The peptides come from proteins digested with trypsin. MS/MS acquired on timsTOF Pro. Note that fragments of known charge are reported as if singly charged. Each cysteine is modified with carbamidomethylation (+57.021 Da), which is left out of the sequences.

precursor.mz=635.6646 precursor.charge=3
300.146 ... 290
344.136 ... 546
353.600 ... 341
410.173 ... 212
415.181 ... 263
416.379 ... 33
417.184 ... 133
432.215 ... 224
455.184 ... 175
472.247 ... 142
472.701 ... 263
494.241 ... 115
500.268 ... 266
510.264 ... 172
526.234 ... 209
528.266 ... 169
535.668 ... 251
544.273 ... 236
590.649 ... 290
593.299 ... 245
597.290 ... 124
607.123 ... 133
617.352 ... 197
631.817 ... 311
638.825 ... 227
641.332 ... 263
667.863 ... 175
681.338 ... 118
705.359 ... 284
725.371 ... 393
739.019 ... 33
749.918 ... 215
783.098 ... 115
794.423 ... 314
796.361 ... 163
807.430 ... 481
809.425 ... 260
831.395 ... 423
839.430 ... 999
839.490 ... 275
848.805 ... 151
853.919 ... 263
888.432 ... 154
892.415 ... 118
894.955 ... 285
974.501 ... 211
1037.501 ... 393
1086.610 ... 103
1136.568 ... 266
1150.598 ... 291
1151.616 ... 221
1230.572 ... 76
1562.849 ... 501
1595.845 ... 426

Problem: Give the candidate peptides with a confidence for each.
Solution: VQDLDALIDQIHM(ox)HLK (prob. 99%)

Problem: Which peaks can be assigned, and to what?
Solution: 681.338 y5, 794.423 y6, 1037.501 y8, 1150.598 y9, 667.863 y11++, 725.371 y12++, 1562.849 y13, 839.430 y14++, 510.264 y8-H2O++, 807.430 y14-CH4SO++, 894.955 y15-NH3++, 415.181 internal DLDA

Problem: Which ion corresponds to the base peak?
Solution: The peak at m/z 839.430 is the ion y14++, which here means the last 14 residues (DLDALIDQIHMHLK), charge 2+.